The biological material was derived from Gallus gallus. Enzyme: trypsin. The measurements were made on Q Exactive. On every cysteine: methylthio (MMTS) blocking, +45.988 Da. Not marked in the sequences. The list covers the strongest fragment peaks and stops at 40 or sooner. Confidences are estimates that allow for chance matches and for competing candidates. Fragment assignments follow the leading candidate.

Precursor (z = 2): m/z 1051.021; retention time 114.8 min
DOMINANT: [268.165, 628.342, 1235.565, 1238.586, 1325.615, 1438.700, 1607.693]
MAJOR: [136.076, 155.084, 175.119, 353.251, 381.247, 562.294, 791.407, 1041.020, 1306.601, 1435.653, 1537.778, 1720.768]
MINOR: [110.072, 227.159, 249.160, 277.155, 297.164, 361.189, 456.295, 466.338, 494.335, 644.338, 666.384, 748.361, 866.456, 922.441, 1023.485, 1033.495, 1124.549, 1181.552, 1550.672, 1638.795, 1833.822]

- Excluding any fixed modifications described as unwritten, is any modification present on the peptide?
  Nope.

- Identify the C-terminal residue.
  It is arginine (R).

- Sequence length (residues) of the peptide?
  The peptide is 20 residues long.

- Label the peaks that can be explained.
  * 175.119 = y1 +R
* 562.294 = y5
* 748.361 = y7 +AD
* 1235.565 = y11
* 1306.601 = y12 +A
* 1435.653 = y13 +E
* 1550.672 = y14 +D
* 1607.693 = y15 +G
* 1720.768 = y16 +L
* 155.084 = b2 +PG
* 268.165 = b3 +L
* 381.247 = b4 +L
* 494.335 = b5 +L
* 666.384 = b7 +GD
* 866.456 = b9 +EA
* 466.338 = a5

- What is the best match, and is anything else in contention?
  PGLLLGDEAPNFEADTTQGR
Confidence in the match: probable, 90%

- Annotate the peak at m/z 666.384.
  The ion observed at m/z 666.384 is b7. It represents the first 7 residues (PGLLLGD), charge 1+.

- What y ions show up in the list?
  y1, y5, y7, y11, y12, y13, y14, y15 and y16.